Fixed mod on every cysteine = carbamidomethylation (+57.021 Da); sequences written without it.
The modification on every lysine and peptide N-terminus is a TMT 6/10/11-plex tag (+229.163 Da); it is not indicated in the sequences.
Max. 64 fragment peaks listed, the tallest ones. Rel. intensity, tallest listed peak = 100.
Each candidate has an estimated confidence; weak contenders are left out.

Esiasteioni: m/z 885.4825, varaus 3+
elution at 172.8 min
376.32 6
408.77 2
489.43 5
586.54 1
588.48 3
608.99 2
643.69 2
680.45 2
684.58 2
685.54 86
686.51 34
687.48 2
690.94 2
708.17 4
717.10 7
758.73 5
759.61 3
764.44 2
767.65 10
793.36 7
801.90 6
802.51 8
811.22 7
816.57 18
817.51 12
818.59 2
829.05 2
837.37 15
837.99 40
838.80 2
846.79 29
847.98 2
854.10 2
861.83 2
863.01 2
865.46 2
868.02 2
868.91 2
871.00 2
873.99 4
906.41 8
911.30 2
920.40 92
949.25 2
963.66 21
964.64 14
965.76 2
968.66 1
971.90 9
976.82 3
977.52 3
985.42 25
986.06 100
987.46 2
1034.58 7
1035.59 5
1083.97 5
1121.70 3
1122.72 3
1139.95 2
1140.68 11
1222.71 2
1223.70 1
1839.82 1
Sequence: THIVSTSNFSETSAFMPVLK - almost certain, 99%
Modified residues: only the fixed ones | Elemental formula: C114[13C]8H194N26[15N]2O35S | Monoisotopic mass: 2653.4191 Da | Intensity explained: 61% | Cleavages seen: 11 of 19 | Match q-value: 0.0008 | Protein: Protein transport protein Sec31A (SEC31A, O94979) | Protein's organism: Homo sapiens | Neutral mass: 2653.426 Da | Specificity: one end was not made by the enzyme | Order not shown by the fragments: T1-V4, S5-N8, F9-E11
Peak identities:
376.32,y1
489.43,y2
588.48,y3
685.54,y4
816.57,y5
963.66,y6
1121.70,y8
1222.71,y9
793.36,y12++
680.45,b4
717.10,b11++
811.22,b13++
846.79,b14++
920.40,b15++
985.42,b16++
801.90,b13-H2O++
837.37,b14-H2O++
767.65,b12++ or b5
686.51,y4 isotope
817.51,y5 isotope
964.64,y6 isotope
1122.72,y8 isotope
1223.70,y9 isotope

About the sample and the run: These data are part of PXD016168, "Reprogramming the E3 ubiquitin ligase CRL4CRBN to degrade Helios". Derived from Homo sapiens. Conditions of this sample: run type: fraction series; strain: Jurkat; material: cells; health: T-cell acute lymphoblastic leukemia cell line; time: 4 hours; tmt channels: vehicle (DMSO) x3, ALV1 1 µM, ALV2 1 µM; fraction: 24. The peptides come from proteins digested with trypsin. Acquisition details: instrument Orbitrap Fusion Lumos, fragmentation CID. Fragment m/z values are accurate only to about 0.5.